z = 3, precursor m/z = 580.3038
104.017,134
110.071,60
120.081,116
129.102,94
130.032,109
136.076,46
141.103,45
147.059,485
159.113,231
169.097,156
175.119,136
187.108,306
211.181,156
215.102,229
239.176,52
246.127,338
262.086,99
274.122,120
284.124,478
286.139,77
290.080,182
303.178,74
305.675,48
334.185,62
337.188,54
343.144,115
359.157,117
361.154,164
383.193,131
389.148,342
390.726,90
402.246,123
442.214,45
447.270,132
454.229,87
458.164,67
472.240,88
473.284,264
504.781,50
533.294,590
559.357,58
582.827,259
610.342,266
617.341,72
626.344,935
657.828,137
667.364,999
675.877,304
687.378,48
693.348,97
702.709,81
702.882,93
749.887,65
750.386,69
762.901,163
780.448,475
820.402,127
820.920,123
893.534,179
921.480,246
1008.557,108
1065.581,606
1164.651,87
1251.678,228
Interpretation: VDC[+71.0371]VSVGDLLGHAVQR
Confidence: 90%
Mods: propionamide on C3
Chemical formula: C73H123N23O24S
Precursor error: +3.7 ppm
Species: Akkermansia muciniphila
Precursor neutral mass: 1737.890 Da
Identified fragments:
104.017,134 (?)
110.071,60 (H immonium)
120.081,116 (?)
129.102,94 (?)
130.032,109 (?)
136.076,46 (?)
141.103,45 (?)
147.059,485 (?)
159.113,231 (?)
169.097,156 (?)
175.119,136 (y1)
187.108,306 (a2)
211.181,156 (?)
215.102,229 (b2)
239.176,52 (?)
246.127,338 (int(C[+71.0371]V-CO))
262.086,99 (int(DC[+71.0371]-CO))
274.122,120 (int(C[+71.0371]V))
284.124,478 (?)
286.139,77 (int(GDL))
290.080,182 (int(DC[+71.0371]))
303.178,74 (y2)
305.675,48 (y5²⁺)
334.185,62 (y6²⁺)
337.188,54 (?)
343.144,115 (?)
359.157,117 (int(SVGD))
361.154,164 (a3)
383.193,131 (?)
389.148,342 (b3)
390.726,90 (y7²⁺)
402.246,123 (y3)
442.214,45 (?)
447.270,132 (y8²⁺)
454.229,87 (?)
458.164,67 (?)
472.240,88 (?)
473.284,264 (y4)
504.781,50 (y9²⁺)
533.294,590 (y10²⁺)
559.357,58 (?)
582.827,259 (y11²⁺)
610.342,266 (y5)
617.341,72 (y12-H2O²⁺)
626.344,935 (y12²⁺)
657.828,137 (?)
667.364,999 (y6)
675.877,304 (y13²⁺)
687.378,48 (?)
693.348,97 (?)
702.709,81 (?)
702.882,93 (?)
749.887,65 (?)
750.386,69 (?)
762.901,163 (y14²⁺)
780.448,475 (y7)
820.402,127 (?)
820.920,123 (?)
893.534,179 (y8)
921.480,246 (?)
1008.557,108 (y9)
1065.581,606 (y10)
1164.651,87 (y11)
1251.678,228 (y12)

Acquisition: Source species: Akkermansia muciniphila ATCC BAA-835. Experimental condition: strain: MucT (ATCC BAA-835); material: cells; medium: basal medium; treatment: vehicle control; time: 12 h. The protease used was trypsin. The instrument in this experiment was Orbitrap Exploris 480; ions were fragmented by HCD.